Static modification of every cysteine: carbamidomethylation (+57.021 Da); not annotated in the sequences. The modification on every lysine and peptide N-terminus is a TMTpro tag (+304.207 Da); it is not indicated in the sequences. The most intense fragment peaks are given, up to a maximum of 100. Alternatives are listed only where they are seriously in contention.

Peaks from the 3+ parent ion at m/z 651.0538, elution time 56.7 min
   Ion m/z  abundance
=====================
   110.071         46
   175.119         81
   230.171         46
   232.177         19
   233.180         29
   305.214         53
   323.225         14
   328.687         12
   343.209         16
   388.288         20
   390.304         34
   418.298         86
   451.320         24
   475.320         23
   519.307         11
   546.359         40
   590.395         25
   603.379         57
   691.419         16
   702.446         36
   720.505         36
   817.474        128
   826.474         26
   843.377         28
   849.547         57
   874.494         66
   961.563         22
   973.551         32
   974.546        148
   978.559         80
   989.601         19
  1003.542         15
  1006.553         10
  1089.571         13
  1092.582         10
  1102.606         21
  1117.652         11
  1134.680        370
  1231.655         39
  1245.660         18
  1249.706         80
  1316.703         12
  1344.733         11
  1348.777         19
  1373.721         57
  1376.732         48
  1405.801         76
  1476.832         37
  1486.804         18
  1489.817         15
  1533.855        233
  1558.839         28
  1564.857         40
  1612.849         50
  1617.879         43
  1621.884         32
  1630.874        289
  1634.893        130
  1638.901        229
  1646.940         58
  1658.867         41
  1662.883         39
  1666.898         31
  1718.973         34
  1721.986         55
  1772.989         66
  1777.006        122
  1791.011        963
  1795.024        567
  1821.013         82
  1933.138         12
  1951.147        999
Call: LGAGVDGVEEIKR
How sure: 99%
Mods: only the fixed ones; Molecular formula: C73[13C]14H149N19[15N]4O26; Calculated mass: 1950.1395 Da; Precursor error: +0.0 ppm; Bond coverage: 11 of 12; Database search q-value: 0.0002; Taxon: Rattus norvegicus; Neutral mass: 1950.140 Da; Order not shown by the fragments: V8-E9
Identified fragments: 1951.147 (prec+), 1134.680 (y7+), 1533.855 (y12+), 817.474 (b6+), 418.298 (b1+), 175.119 (y1+), 1249.706 (y8+), 1405.801 (y10+), 874.494 (b7+), 603.379 (b4+), 849.547 (y4+), 305.214 (cleaved tag), 546.359 (b3+), 1231.655 (b10+), 1476.832 (y11+), 702.446 (b5+), 720.505 (y3+), 390.304 (a1+), 590.395 (y2-NH3+), 475.320 (b2+), 961.563 (y5-NH3+), 1102.606 (b9+), 1348.777 (y9+), 1344.733 (b11+), 1117.652 (y7-NH3+)

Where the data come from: Species: Rattus norvegicus. Experimental condition: material: hippocampus; time: aged (70 weeks old at start); tmt mix: ethanol gavage and water gavage rats; fraction: 1. The digesting enzyme was trypsin. Instrument of acquisition: Q Exactive HF.